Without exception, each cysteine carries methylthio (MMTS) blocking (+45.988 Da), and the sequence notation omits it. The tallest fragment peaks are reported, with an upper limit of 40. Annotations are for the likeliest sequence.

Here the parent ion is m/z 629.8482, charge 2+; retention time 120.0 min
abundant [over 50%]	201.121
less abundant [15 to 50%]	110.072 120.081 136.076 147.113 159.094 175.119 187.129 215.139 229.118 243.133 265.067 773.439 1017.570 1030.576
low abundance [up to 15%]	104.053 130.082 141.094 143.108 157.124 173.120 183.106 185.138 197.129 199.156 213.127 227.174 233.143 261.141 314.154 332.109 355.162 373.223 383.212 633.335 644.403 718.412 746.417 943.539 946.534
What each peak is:
- 201.121: a2
- 1030.576: y10
- 229.118: b2
- 147.113: y1
- 773.439: y7
- 644.403: y6
- 943.539: y9
- 355.162: b4-H2O
Best candidate: DLSGLEAEALLK 90%
Theoretical neutral mass: 1257.6816 Da
Explained intensity: 33%
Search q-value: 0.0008
Measured neutral mass: 1257.682 Da
Stretches of unproven order: D1-L2, G4-L5, A7-L11

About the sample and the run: Sample species: Gallus gallus. The sample: strain: specific-pathogen-free White Leghorn; material: spleen; time: 4 days post-infection. Digest: trypsin. Acquired on Q Exactive.